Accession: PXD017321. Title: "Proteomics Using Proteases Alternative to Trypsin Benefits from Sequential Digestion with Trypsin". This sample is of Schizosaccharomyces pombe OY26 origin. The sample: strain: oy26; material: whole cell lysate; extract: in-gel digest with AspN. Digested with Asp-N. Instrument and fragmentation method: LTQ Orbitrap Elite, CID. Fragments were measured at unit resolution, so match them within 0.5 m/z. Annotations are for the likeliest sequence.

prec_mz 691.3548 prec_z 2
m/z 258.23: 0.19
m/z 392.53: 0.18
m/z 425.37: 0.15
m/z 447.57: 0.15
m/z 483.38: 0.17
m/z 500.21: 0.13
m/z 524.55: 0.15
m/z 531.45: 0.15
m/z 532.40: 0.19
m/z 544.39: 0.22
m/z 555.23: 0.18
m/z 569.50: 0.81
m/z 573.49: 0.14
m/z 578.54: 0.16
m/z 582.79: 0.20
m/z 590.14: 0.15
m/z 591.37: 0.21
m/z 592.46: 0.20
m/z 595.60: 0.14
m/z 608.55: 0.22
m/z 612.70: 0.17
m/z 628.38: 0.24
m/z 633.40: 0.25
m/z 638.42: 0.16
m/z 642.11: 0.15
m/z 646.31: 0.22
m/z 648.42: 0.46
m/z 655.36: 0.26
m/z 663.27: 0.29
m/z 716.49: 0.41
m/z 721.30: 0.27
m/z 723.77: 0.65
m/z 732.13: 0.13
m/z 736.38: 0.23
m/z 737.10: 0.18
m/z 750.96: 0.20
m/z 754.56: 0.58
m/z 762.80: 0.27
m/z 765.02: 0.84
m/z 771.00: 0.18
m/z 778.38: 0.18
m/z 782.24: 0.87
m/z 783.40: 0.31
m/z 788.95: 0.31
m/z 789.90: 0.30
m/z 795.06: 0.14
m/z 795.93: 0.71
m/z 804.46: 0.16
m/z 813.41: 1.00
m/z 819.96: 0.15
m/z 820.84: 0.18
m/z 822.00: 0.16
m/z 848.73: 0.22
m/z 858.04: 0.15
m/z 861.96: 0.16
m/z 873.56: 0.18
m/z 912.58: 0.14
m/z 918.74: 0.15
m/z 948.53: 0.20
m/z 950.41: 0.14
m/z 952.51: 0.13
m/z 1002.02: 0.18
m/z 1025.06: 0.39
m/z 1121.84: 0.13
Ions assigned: y8 813.41; y9 +V 912.58; b6 569.50; b7 +F 716.49
Possible sequences:
1. DAIVAVFDLGGGTF, possible, 40%
Precursor neutral mass: 1380.695 Da